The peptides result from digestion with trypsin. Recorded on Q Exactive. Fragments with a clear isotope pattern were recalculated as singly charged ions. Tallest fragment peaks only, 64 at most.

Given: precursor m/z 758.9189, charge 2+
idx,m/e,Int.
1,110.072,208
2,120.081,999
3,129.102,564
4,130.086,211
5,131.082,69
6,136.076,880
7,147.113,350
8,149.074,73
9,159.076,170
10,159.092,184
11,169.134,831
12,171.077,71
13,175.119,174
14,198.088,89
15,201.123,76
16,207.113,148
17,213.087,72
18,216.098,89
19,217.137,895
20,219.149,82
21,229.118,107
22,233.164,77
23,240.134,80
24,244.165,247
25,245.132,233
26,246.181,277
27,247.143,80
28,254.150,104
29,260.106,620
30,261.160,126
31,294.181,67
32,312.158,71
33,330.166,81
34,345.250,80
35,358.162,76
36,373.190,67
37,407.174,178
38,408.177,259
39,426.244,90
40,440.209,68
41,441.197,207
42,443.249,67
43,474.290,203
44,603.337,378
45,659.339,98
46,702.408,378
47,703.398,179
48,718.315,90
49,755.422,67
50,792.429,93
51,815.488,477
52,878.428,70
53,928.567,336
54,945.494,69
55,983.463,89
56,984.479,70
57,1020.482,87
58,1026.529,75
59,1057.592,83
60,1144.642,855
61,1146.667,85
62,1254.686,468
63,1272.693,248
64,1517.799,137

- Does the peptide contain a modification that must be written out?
  The answer is no.

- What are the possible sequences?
  LMQSELLVEEVVK 0.99

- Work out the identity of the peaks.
  129.102: y1-H2O, 130.086: y1-NH3, 147.113: y1, 217.137: a2, 245.132: b2, 246.181: y2, 312.158: SEL-H2O internal, 330.166: SEL internal, 345.250: y3, 358.162: VEE internal, 373.190: b3, 443.249: SELL internal, 474.290: y4, 603.337: y5, 702.408: y6, 815.488: y7, 928.567: y8, 1026.529: b9-NH3, 1144.642: y10, 1254.686: y11-H2O, 1272.693: y11

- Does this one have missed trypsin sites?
  No missed sites.

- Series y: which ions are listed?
  y1, y2, y3, y4, y5, y6, y7, y8, y10 and y11.

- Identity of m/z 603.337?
  Peak m/z 603.337 -> y5: the last 5 residues (EEVVK), charge 1+.